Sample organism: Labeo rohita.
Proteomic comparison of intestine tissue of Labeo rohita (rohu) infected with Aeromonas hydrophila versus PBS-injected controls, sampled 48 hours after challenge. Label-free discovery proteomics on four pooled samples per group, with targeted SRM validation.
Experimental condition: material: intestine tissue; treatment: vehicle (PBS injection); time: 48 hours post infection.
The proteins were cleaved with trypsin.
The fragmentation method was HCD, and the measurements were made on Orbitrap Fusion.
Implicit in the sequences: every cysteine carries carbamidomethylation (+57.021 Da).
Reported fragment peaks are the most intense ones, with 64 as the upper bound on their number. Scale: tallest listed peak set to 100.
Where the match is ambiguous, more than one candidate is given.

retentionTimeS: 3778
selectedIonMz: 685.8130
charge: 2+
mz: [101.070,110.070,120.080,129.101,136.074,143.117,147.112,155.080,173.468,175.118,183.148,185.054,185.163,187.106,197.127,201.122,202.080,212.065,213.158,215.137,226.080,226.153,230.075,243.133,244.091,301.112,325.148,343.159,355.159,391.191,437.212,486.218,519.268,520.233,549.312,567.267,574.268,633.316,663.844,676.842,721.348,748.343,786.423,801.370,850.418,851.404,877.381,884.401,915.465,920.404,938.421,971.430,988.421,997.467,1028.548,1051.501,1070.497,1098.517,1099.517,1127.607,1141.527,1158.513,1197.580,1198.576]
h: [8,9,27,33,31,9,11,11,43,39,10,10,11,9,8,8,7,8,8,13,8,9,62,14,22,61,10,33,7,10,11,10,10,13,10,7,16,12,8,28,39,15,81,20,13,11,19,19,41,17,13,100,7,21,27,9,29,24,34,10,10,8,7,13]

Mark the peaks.
175.118: y1
437.212: y3
574.268: y4
884.401: y6
971.430: y7
486.218: y7^2
1070.497: y8
1141.527: y9
230.075: b2
301.112: b3
212.065: b2-H2O
202.080: a2
110.070: imm. H
120.080: imm. F
136.074: imm. Y

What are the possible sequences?
#1 DNAVSYFHFDR - very high
Looks chimeric with: QDVIEPAVCALR (2+), giving b2 244.091, b3 343.159, y4 519.268, y7 786.423, y8 915.465, y9 1028.548